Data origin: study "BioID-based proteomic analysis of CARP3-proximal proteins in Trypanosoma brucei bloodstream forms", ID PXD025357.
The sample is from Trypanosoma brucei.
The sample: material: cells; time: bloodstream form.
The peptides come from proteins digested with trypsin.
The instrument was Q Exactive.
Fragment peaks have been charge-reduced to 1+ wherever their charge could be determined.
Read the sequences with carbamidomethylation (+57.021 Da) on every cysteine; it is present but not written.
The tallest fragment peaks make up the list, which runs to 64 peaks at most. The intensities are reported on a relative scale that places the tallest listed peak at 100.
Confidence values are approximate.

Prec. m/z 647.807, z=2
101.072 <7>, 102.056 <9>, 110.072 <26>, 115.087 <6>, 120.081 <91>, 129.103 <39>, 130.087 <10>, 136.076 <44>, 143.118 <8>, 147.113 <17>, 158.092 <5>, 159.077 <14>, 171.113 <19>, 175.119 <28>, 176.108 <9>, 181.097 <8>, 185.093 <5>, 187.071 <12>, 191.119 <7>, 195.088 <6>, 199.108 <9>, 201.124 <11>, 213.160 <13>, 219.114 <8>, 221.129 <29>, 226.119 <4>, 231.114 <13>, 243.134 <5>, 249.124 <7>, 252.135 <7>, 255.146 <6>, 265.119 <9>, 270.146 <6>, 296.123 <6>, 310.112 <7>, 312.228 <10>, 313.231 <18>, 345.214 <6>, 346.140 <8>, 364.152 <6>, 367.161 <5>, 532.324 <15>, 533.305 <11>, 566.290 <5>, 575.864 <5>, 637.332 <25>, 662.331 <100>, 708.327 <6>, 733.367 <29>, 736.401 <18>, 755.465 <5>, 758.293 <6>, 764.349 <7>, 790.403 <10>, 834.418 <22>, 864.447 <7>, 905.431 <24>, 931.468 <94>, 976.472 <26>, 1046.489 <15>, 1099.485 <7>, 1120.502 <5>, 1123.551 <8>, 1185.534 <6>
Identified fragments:
175.12	y(1)
662.33	y(6)
733.37	y(7)
834.42	y(8)
931.47	y(9)
1046.49	y(10)
249.12	b(2)
364.15	b(3)
1120.50	b(11)
158.09	y(1)-NH3
231.11	b(2)-H2O
346.14	b(3)-H2O
221.13	a(2)
171.11	int. PT-CO
181.10	int. PT-H2O
185.09	int. PS
199.11	int. PT
252.14	int. PTA-H2O
270.15	int. PTA
120.08	imm(F)
Potential peptides:
- FTDPTAPSMTAR [0.99]
Bond coverage: 6 of 11 | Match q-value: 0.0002 | From protein: Kinesin, putative (Tb11.02.0090, Q386R1) | Organism: Trypanosoma brucei | Precursor neutral mass: 1293.599 Da